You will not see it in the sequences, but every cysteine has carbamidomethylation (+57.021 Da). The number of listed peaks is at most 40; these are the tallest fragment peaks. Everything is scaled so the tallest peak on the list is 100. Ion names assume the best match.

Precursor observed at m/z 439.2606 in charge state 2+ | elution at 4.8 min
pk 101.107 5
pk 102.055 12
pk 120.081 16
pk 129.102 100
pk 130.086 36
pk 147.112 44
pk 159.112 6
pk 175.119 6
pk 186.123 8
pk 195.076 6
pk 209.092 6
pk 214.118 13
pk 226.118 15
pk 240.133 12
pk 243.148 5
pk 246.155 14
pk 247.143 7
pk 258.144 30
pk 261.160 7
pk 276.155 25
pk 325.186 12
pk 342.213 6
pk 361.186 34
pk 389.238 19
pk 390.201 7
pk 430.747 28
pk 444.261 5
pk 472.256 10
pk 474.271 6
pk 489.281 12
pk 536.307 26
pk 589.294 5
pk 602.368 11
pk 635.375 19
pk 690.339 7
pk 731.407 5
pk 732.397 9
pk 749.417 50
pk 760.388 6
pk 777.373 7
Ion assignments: {"a1": 101.11, "immonium E": 102.06, "immonium F": 120.08, "y1-H2O": 129.10, "y1-NH3": 130.09, "y1": 147.11, "int. NV-CO": 186.12, "int. NV": 214.12, "b2-NH3": 226.12, "b2": 243.15, "int. VF": 247.14, "y2-H2O": 258.14, "int. FI": 261.16, "y2": 276.16, "b3-NH3": 325.19, "b3": 342.21, "int. NVF": 361.19, "y3": 389.24, "int. FIE": 390.20, "p-NH3^2+": 430.75, "b4-NH3": 472.26, "int. NVFI": 474.27, "b4": 489.28, "y4": 536.31, "b5": 602.37, "y5": 635.38, "b6": 731.41, "y6-NH3": 732.40, "y6": 749.42}
Candidate peptides:
* KNVFIEK (prob. 0.99)
Mods: none | Bonds covered: 6 of 6 | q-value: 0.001 | Species: Dictyostelium discoideum | Order not fixed by the main ion series: none

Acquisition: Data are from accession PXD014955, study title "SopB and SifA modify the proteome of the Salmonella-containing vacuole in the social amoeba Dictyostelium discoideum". Species in the dataset: Dictyostelium discoideum and Salmonella enterica subsp. enterica serovar Typhimurium str. 14028S. Vacuole-enriched fractions run on NuPAGE 4-12% gel, each lane cut into 10 slices, reduced, alkylated, in-gel trypsin digestion, C18 desalting; nano-LC (EASY-nLC 1000, 15 cm C18, 30 min gradient) on Q Exactive Plus, DDA top-10 HCD. Experimental condition: fraction: gel slice 7. Protease: trypsin. The fragments were produced by HCD.